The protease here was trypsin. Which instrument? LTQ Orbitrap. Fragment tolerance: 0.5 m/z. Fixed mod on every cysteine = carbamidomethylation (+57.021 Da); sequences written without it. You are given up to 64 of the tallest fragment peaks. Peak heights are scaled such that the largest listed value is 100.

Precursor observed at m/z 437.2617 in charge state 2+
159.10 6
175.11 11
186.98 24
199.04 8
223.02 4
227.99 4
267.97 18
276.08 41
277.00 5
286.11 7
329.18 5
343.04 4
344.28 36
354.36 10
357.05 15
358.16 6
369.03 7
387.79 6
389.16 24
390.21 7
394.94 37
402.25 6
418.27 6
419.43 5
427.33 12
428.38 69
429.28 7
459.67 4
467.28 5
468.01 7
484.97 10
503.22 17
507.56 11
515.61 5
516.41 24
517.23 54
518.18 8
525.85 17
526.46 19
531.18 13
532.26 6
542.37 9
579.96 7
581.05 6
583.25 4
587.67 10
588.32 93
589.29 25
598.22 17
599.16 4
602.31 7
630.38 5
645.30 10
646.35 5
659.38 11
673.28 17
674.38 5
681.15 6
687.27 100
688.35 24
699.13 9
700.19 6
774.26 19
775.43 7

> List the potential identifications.
VSVAQLTR
Match confidence: very strong, 99%

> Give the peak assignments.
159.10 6 a2
175.11 11 y1
186.98 24 b2
199.04 8 ?
223.02 4 ?
227.99 4 ?
267.97 18 b3-H2O
276.08 41 y2
277.00 5 ?
286.11 7 b3
329.18 5 ?
343.04 4 ?
344.28 36 y6++
354.36 10 ?
357.05 15 b4
358.16 6 ?
369.03 7 ?
387.79 6 ?
389.16 24 y3
390.21 7 y3 iso1
394.94 37 ?
402.25 6 ?
418.27 6 ?
419.43 5 ?
427.33 12 ?
428.38 69 prec-H2O++
429.28 7 ?
459.67 4 ?
467.28 5 ?
468.01 7 ?
484.97 10 ?
503.22 17 ?
507.56 11 ?
515.61 5 ?
516.41 24 ?
517.23 54 y4
518.18 8 y4 iso1
525.85 17 ?
526.46 19 ?
531.18 13 ?
532.26 6 ?
542.37 9 ?
579.96 7 ?
581.05 6 ?
583.25 4 ?
587.67 10 ?
588.32 93 y5
589.29 25 y5 iso1
598.22 17 b6
599.16 4 b6 iso1
602.31 7 ?
630.38 5 ?
645.30 10 ?
646.35 5 ?
659.38 11 ?
673.28 17 ?
674.38 5 ?
681.15 6 ?
687.27 100 y6
688.35 24 y6 iso1
699.13 9 ?
700.19 6 ?
774.26 19 y7
775.43 7 y7 iso1

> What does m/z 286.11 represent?
The peak at m/z 286.11 belongs to b3, i.e. the first 3 residues (VSV), charge 1+.